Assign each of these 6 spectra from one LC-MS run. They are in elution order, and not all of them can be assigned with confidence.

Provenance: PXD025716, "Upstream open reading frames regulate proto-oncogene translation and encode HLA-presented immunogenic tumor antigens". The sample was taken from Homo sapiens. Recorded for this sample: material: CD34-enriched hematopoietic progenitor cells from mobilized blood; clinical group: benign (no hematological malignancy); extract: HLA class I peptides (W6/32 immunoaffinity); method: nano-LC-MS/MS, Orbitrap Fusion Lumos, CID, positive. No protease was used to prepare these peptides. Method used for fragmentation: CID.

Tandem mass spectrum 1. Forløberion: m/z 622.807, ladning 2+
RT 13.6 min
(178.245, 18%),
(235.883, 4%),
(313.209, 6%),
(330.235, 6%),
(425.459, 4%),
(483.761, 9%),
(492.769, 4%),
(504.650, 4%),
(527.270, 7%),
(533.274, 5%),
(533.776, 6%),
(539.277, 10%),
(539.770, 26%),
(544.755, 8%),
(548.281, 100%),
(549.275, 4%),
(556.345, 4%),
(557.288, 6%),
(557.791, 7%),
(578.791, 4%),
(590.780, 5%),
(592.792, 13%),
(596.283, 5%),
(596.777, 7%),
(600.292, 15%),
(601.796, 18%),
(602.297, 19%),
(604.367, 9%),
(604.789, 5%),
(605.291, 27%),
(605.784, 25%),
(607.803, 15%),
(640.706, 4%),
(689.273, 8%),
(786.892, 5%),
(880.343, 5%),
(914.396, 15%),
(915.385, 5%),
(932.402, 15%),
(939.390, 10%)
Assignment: unknown

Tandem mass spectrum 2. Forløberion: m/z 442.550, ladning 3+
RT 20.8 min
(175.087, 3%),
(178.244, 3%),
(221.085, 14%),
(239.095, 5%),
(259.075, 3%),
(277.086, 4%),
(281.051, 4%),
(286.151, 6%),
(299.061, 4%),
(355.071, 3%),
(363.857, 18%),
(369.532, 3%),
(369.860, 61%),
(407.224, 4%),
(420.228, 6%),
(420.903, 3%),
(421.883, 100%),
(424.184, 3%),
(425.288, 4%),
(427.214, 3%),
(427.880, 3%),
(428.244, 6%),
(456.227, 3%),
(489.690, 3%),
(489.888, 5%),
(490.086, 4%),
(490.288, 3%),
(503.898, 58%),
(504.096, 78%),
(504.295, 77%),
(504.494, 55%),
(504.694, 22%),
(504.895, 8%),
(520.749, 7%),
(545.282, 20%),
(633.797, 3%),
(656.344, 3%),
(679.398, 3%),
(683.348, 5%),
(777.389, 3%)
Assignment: no reliable match

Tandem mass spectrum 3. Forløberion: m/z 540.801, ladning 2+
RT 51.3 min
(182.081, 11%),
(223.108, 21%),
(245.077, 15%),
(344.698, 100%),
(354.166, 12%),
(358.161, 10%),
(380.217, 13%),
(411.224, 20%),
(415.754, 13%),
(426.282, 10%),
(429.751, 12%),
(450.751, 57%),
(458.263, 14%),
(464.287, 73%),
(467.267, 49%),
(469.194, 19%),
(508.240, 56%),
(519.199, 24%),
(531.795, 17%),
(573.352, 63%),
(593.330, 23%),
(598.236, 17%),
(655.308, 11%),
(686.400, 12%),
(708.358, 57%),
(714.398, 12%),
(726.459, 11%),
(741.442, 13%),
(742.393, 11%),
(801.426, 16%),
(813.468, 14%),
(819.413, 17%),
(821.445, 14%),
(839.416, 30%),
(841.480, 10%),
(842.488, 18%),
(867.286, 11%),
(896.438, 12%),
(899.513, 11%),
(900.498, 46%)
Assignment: RRIFDAVGF
Estimated probability: 98%
Next best: none
Interpreted peaks: 223.108: y2; 508.240: y5; 655.308: y6; 344.698: b5 2+; 380.217: b6 2+; 429.751: b7 2+; 458.263: b8 2+; 742.393: b6-NH3; 531.795: p-H2O 2+

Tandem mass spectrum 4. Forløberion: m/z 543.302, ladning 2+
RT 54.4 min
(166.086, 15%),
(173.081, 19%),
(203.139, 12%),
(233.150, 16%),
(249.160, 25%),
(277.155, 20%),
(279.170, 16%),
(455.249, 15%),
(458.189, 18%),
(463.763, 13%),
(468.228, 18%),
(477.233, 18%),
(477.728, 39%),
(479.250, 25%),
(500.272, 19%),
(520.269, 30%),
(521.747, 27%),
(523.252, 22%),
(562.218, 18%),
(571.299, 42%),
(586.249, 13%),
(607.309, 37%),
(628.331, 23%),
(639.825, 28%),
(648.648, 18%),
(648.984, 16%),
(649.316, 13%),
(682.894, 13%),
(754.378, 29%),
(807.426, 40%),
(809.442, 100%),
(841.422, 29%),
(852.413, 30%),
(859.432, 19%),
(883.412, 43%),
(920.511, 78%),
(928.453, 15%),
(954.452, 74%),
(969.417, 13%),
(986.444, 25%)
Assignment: IYDKTSVLF
Estimated probability: 40%
Next best: ILTHVDQLF (15%); LLHTQDVLF (10%); something else (35%)
More than one sequence is compatible with the scan.
Interpreted peaks for the first candidate: 166.086: y1; 279.170: y2; 809.442: y7; 277.155: b2; 807.426: b7; 920.511: b8; 249.160: a2
Looks chimeric with: KYSEVFEAI (2+), giving 203.139: y2; 479.250: y4; 607.309: b5; 754.378: b6; 954.452: b8

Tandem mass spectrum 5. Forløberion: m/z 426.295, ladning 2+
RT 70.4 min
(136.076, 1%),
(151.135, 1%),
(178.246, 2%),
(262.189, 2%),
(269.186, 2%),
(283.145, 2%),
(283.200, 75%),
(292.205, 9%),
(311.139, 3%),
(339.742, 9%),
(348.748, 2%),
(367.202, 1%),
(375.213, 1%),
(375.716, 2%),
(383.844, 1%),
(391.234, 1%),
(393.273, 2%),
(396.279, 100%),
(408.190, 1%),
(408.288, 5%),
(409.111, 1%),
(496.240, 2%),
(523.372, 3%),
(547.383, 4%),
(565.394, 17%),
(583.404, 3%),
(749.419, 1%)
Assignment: no peptide assigned

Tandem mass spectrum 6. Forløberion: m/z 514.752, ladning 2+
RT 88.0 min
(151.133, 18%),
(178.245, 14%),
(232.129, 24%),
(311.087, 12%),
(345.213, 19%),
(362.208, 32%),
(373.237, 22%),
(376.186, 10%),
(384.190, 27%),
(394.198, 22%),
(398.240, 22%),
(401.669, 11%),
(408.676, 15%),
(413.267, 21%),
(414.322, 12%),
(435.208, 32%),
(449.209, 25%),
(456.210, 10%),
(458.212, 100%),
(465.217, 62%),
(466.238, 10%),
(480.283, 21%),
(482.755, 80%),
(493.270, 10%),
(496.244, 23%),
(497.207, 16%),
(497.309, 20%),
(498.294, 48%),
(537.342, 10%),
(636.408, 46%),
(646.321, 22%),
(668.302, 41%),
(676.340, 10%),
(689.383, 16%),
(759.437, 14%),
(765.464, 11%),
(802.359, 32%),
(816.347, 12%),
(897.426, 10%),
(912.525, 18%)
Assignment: none found